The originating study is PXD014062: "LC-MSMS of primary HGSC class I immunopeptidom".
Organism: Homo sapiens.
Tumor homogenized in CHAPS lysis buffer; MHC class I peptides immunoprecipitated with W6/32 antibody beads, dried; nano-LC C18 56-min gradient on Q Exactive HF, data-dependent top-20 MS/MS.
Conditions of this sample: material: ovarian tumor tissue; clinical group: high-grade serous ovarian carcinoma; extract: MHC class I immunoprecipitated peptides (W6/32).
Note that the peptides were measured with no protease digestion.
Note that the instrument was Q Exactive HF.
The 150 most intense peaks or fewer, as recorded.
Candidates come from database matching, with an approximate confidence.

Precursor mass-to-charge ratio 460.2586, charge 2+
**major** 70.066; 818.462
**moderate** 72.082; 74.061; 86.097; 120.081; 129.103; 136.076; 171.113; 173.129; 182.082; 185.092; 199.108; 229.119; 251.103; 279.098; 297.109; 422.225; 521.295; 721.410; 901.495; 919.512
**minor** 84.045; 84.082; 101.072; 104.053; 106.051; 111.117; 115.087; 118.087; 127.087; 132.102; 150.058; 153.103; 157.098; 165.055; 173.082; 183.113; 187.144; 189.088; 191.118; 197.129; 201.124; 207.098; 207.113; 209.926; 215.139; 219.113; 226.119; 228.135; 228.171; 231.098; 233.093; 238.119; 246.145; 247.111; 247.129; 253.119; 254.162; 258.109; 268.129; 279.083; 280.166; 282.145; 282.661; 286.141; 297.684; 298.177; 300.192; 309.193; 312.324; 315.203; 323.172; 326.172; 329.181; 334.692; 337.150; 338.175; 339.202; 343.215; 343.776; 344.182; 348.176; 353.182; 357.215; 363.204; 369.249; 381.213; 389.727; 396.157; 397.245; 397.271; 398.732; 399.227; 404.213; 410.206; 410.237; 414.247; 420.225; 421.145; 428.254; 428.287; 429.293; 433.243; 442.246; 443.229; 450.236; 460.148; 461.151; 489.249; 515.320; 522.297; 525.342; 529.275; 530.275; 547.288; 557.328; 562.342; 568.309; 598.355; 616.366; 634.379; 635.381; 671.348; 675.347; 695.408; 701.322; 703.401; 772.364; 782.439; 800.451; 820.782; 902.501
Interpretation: TPSLVKSTS
Chance of being right: 0.99
Mods: none | Formula: C39H70N10O15 | Calculated mass: 918.5022 Da | Mass error: +0.5 ppm | Bond coverage: 7 of 8 | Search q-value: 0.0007 | Taxon: Homo sapiens | Order taken from the database: K6-S7
Peaks accounted for: 818.46 y8 | 70.07 imm(P) | 171.11 a2 | 199.11 b2 | 721.41 y7 | 919.51 precursor | 521.30 y5 | 422.23 y4 | 86.10 imm(L/I) | 74.06 a1 | 72.08 imm(V) | 185.09 internal PS | 173.13 internal SL-CO | 634.38 y6 | 106.05 y1 | 228.17 internal VK | 189.09 y2-H2O | 157.10 internal PS-CO | 800.45 y8-H2O | 201.12 internal SL | 695.41 b7-H2O | 84.08 imm(K-NH3) | 428.29 internal SLVK | 298.18 internal PSL | 286.14 b3 | 300.19 internal SLV | 397.25 internal PSLV | 268.13 b3-H2O | 616.37 y6-H2O | 207.10 y2 | 183.11 internal SL-H2O | 399.23 b4 | 280.17 internal PSL-H2O | 525.34 internal PSLVK | 381.21 b4-H2O | 703.40 y7-H2O | 315.20 internal VKS | 398.73 b8-H2O(2+) | 357.22 b7(2+) | 404.21 y4-H2O | 635.38 y6 isotope | 522.30 y5 isotope | 429.29 internal SLVK isotope